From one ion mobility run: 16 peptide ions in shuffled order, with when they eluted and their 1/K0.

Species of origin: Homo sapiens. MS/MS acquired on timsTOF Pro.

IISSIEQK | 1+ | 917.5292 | 26.4 min | 1.063
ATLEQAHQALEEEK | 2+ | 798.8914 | 34.0 min | 1.114
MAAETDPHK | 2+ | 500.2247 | 2.5 min | 0.853
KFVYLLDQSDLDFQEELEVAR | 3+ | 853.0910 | 88.7 min | 0.978
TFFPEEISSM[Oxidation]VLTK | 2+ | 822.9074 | 76.1 min | 1.068
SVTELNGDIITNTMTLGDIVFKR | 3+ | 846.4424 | 98.4 min | 1.063
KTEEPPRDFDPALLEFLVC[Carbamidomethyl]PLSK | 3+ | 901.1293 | 95.2 min | 1.010
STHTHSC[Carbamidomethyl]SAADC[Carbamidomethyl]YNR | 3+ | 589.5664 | 4.7 min | 0.819
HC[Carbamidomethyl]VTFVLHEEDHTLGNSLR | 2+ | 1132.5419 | 46.7 min | 1.274
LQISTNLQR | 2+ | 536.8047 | 40.0 min | 0.882
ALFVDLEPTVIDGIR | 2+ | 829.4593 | 92.2 min | 1.102
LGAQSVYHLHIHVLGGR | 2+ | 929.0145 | 47.9 min | 1.217
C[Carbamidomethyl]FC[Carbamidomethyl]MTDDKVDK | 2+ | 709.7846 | 30.4 min | 1.017
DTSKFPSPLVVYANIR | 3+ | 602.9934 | 75.0 min | 0.941
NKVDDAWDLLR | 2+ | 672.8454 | 60.1 min | 0.977
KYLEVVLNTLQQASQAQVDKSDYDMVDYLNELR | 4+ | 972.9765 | 101.1 min | 0.987